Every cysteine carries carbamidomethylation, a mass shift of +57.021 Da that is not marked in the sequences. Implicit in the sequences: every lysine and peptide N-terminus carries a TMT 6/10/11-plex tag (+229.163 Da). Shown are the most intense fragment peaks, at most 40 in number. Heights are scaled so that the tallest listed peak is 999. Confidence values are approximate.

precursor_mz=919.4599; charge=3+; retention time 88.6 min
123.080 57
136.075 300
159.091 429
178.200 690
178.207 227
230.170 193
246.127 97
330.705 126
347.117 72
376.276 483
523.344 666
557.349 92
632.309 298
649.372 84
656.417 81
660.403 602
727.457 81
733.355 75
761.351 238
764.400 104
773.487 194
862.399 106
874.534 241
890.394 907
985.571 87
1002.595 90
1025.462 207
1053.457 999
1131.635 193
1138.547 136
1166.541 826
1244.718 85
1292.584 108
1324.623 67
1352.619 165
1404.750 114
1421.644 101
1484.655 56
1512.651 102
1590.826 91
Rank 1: GETDEEYLWCIEQTLHFK (very strong)
Modifications: only the fixed ones | Backbone bonds with an ion: 14 of 17 | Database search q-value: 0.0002 | Measured neutral mass: 2755.358 Da | Order taken from the database: G1-D4
Fragment annotation:
123.080 57 unknown
136.075 300 imm. Y
159.091 429 imm. W
178.200 690 unknown
178.207 227 unknown
230.170 193 intact tag
246.127 97 unknown
330.705 126 y3++
347.117 72 internal-WC
376.276 483 y1+
523.344 666 y2+
557.349 92 unknown
632.309 298 b4+
649.372 84 unknown
656.417 81 unknown
660.403 602 y3+
727.457 81 unknown
733.355 75 a5+
761.351 238 b5+
764.400 104 unknown
773.487 194 y4+
862.399 106 a6+
874.534 241 y5+
890.394 907 b6+
985.571 87 y6-NH3+
1002.595 90 y6+
1025.462 207 a7+
1053.457 999 b7+
1131.635 193 y7+
1138.547 136 a8+
1166.541 826 b8+
1244.718 85 y8+
1292.584 108 unknown
1324.623 67 a9+
1352.619 165 b9+
1404.750 114 y9+
1421.644 101 unknown
1484.655 56 a10+
1512.651 102 b10+
1590.826 91 y10+

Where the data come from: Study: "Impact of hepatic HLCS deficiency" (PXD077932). The sample was prepared from Mus musculus. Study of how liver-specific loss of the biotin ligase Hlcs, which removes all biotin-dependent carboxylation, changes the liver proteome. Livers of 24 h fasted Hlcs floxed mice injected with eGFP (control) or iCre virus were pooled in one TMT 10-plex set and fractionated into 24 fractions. Recorded for this sample: run type: fraction series; material: liver; genotype: Hlcs floxed; time: 24 h fasted; tmt mix: eGFP-injected control and iCre-injected Hlcs liver knockout; fraction: 1. The digesting enzyme was trypsin. Spectra from Orbitrap Fusion Lumos, fragmentation method HCD.